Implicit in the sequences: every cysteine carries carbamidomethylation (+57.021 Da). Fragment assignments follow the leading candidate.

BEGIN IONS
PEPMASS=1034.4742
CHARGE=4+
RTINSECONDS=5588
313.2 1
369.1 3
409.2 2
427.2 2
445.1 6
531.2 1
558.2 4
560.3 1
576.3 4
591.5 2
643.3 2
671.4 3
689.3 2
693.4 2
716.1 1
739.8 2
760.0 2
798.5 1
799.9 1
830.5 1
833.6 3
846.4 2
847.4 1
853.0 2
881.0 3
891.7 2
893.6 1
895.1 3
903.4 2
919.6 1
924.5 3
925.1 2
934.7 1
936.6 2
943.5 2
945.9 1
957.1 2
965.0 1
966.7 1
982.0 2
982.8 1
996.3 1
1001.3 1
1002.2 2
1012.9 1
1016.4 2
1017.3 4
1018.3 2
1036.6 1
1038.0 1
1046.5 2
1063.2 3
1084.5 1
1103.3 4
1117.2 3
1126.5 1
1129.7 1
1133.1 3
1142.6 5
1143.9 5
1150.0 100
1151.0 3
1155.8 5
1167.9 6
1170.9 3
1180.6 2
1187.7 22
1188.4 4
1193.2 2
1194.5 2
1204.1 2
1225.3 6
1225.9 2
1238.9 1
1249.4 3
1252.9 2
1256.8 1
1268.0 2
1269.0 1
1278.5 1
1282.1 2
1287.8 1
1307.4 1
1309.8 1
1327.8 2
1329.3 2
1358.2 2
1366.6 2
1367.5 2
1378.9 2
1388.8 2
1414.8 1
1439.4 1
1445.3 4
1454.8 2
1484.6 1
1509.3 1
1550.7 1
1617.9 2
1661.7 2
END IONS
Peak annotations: 445.1: b4-H2O, 558.2: b5-H2O, 576.3: b5, 671.4: b6-H2O, 846.4: y7, 881.0: y16 2+, 924.5: y17 2+, 1046.5: y19 2+, 1103.3: y20 2+, 1150.0: y31 3+, 1167.9: y21 2+, 1187.7: y32 3+, 1445.3: y26 2+
Likeliest peptide: ESDMLIPMSELLYDAAELEDSGEVGEVTSRPTAELCR, carrying a sodium ion in place of a proton (+21.982 Da) at an undetermined site
Conf.: 0.90
From protein: Uncharacterized protein (Tb08.28A12.190, Q57WL3)
Neutral mass: 4133.868 Da

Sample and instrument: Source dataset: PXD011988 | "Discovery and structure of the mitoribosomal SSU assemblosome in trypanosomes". Taxonomy: Trypanosoma brucei brucei TREU927. The sample: strain: TREU927; material: affinity-purified mitoribosomal small subunit assembly intermediate. The digest was prepared with trypsin. Instrument for these spectra: LTQ Orbitrap Elite. Fragments were measured at unit resolution, so match them within 0.5 m/z.